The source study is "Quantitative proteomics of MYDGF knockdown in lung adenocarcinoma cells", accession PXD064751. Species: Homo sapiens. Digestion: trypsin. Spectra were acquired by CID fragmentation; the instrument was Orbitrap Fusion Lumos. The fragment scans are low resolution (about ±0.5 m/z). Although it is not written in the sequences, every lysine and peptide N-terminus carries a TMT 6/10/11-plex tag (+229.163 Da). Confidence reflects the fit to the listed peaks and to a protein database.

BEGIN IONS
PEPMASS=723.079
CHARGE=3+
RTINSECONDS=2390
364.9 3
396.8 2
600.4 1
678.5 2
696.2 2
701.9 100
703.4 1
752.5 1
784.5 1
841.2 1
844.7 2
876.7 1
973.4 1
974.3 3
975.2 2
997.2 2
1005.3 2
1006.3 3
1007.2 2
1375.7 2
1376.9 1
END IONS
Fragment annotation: 396.8 y4(2+) | 1375.7 b10 | 1376.9 b10 iso1
ID: WAIAQLNYADM(ox)LKR
Match probability: 90%
Alternatives: -
Chemical formula: C93[13C]8H161N23[15N]2O25S
Calculated monoisotopic mass: 2166.2025 Da
Bonds covered: 1 of 13
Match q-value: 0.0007
Taxon: Homo sapiens
Observed mass: 2166.215 Da
Residues the ladder does not order: W1-D10, M11-R14